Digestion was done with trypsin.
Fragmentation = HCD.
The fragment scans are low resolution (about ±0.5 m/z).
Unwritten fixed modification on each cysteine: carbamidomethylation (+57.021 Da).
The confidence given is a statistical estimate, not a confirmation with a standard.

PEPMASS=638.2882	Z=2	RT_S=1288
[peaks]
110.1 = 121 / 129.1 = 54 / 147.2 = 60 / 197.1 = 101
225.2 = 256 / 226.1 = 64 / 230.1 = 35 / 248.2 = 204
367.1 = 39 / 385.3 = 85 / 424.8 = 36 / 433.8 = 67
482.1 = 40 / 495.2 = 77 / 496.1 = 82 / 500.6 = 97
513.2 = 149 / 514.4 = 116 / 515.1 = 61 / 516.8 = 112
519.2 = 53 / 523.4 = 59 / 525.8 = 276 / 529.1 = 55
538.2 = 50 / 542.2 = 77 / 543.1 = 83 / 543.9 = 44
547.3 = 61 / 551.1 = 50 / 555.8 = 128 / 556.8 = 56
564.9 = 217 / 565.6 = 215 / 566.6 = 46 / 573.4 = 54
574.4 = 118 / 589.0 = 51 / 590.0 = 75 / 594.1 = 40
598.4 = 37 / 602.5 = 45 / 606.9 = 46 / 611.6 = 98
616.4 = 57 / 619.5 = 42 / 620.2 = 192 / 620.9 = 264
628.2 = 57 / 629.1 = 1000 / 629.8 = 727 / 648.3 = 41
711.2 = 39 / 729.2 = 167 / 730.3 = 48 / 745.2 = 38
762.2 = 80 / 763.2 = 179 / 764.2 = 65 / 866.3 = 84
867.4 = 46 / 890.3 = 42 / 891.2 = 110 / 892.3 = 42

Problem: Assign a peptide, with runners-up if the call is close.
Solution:
1. [-17.0265]-QNPSHTDQHTK, 0.99

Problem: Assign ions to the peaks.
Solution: imm. H 110.1, y1-H2O 129.1, y1 147.2, y2-H2O 230.1, y2 248.2, y3-H2O 367.1, y3 385.3, y4-H2O 495.2, y4-NH3 496.1, y4 513.2, y9-H2O^2+ 516.8, a5 519.2, y9^2+ 525.8, b5-H2O 529.1, b5 547.3, a6 620.2, y5 628.2, parent-H2O^2+ 629.1, b6 648.3, y6-H2O 711.2, y6 729.2, y6 M+1 730.3, b7-H2O 745.2, b7 763.2, b7 M+1 764.2, y7 866.3, y7 M+1 867.4, b8 891.2, b8 M+1 892.3

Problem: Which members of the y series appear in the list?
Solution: y1, y2, y3, y4, y5, y6, y7 and y9.

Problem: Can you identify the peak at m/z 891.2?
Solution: That's b8 at m/z 891.2, in other words the first 8 residues (QNPSHTDQ), charge 1+.

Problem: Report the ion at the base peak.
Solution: m/z 629.1: parent-H2O^2+, the whole peptide after loss of water.

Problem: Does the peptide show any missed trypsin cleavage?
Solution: The peptide contains none.